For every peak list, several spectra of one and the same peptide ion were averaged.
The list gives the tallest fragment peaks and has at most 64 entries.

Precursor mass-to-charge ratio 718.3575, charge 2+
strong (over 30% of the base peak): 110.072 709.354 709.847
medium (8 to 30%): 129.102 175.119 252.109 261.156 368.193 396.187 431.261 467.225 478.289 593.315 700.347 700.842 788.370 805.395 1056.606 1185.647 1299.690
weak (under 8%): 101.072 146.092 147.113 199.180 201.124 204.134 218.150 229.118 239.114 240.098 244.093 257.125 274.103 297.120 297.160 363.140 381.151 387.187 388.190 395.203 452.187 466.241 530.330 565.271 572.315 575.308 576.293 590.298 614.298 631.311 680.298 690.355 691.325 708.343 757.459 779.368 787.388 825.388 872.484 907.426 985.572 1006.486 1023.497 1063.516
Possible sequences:
1. QQGVAFPN(+0.98)DFRR - 0.99
Mods: deamidation on N8 | Chemical formula: C63H94N20O19 | Theoretical neutral mass: 1434.7004 Da | Residues the ladder does not order: G3-V4, A5-F6, F10-R11
What each peak is: 175.119: y1+; 478.289: y3+; 593.315: y4+; 708.343: y5+; 805.395: y6+; 1023.497: y8+; 590.298: y10++; 257.125: b2+; 575.308: y4-H2O+; 576.293: y4-NH3+; 787.388: y6-H2O+; 788.370: y6-NH3+; 239.114: b2-H2O+; 240.098: b2-NH3+; 297.120: b3-NH3+; 395.203: b4-H2O+; 396.187: b4-NH3+; 466.241: b5-H2O+; 467.225: b5-NH3+; 614.298: b6-NH3+; 825.388: b8-H2O+; 101.072: a1+; 709.354: parent-H2O++; 709.847: parent-NH3++

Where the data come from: Species: Escherichia coli. How were the ions fragmented? By HCD.